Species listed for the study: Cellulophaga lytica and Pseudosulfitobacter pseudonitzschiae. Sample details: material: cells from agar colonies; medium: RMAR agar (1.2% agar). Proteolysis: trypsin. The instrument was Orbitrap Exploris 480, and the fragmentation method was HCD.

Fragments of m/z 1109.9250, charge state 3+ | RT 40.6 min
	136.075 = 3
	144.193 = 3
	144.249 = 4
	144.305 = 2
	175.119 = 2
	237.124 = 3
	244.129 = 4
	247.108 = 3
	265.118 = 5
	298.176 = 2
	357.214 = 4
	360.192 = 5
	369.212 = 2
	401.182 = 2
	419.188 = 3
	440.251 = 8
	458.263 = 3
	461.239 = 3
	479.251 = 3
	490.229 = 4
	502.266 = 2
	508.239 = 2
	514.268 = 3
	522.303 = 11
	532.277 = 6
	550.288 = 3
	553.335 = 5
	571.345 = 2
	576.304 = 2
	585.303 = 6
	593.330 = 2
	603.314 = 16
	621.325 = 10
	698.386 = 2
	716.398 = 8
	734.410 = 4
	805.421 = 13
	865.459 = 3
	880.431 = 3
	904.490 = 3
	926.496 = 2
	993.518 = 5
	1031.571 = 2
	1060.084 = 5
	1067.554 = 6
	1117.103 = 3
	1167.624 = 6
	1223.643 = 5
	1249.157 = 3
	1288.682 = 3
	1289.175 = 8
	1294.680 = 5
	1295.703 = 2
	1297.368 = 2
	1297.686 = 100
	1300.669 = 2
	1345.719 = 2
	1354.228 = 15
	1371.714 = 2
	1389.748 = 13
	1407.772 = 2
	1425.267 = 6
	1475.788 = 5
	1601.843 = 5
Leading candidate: YTITAALPYTNGPIHIGHLAGVYVPADIYAR (99%)
PTMs: none
Formula: C156H235N39O42
Mass error: +2.4 ppm
Matched intensity: 79%
Backbone bonds with an ion: 21 of 30
Observed mass: 3326.753 Da
Fragment annotation:
  136.075 immonium Y
  175.119 y1
  237.124 a2
  244.129 TAA internal
  247.108 b2-H2O
  265.118 b2
  357.214 ITAA internal
  360.192 b3-H2O
  461.239 b4-H2O
  479.251 b4
  522.303 y4
  532.277 b5-H2O
  550.288 b5
  593.330 a6
  603.314 b6-H2O
  621.325 b6
  716.398 b7-H2O
  734.410 b7
  805.421 y7
  904.490 y8
  926.496 y17^2+
  1031.571 y19^2+
  1060.084 y20^2+
  1067.554 y9
  1117.103 y21^2+
  1167.624 y22^2+
  1223.643 y11
  1249.157 y23^2+
  1288.682 y24-H2O^2+
  1289.175 y24-NH3^2+
  1294.680 y12
  1297.686 y24^2+
  1345.719 y25-NH3^2+
  1354.228 y25^2+
  1389.748 y26^2+
  1407.772 y13
  1425.267 y27^2+
  1475.788 y28^2+
  1601.843 y15